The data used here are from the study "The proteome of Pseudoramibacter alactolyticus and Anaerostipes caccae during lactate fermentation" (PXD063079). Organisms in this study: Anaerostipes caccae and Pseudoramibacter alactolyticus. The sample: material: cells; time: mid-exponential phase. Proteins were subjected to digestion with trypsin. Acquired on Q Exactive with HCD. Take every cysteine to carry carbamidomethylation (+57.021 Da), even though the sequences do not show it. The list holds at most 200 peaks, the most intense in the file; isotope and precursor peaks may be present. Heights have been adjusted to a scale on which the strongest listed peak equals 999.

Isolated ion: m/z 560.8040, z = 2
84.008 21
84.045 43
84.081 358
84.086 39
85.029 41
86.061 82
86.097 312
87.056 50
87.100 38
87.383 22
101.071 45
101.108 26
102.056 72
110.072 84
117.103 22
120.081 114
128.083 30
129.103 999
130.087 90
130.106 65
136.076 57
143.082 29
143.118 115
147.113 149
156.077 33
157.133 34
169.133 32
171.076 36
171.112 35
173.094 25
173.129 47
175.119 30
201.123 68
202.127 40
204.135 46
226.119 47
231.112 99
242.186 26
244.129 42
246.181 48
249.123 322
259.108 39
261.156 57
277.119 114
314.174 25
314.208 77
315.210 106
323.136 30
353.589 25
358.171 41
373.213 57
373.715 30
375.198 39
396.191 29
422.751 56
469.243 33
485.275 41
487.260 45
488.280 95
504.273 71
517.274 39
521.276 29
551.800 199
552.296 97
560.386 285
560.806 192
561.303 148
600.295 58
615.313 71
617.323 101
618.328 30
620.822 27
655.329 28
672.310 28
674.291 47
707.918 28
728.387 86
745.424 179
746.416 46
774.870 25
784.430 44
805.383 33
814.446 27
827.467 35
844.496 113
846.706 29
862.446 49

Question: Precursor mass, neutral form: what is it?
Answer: 1119.593 Da, the result of (m/z minus 1.00728) times 2.

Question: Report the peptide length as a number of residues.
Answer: 9 residues long.

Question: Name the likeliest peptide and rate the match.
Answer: EFVKELNNK 0.99

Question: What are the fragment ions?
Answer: [(147.113, "y1"), (261.156, "y2"), (375.198, "y3"), (488.280, "y4"), (617.323, "y5"), (745.424, "y6"), (373.213, "y6^2"), (844.496, "y7"), (422.751, "y7^2"), (277.119, "b2"), (504.273, "b4"), (746.416, "b6"), (129.103, "y1-18"), (130.087, "y1-17"), (244.129, "y2-17"), (600.295, "y5-17"), (827.467, "y7-17"), (259.108, "b2-18"), (358.171, "b3-18"), (487.260, "b4-17"), (615.313, "b5-18"), (728.387, "b6-18"), (102.056, "a1"), (249.123, "a2"), (551.800, "precursor-18^2"), (560.806, "precursor^2"), (485.275, "KELN internal"), (84.045, "Imm-E-18"), (84.081, "Imm-K-17"), (86.097, "Imm-L/I"), (87.056, "Imm-N"), (101.108, "Imm-K"), (120.081, "Imm-F"), (87.100, "Imm-L/I iso1"), (130.106, "y1-18 iso1"), (373.715, "y6^2 iso1"), (561.303, "precursor^2 iso1"), (618.328, "y5 iso1")]

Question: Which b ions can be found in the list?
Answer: b2, b4 and b6.

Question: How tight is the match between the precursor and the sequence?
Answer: The deviation from the calculated m/z of 560.8035 is +0.9 ppm.

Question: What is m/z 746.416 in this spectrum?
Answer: At m/z 746.416 the ion is b6, which denotes the first 6 residues (EFVKEL), charge 1+.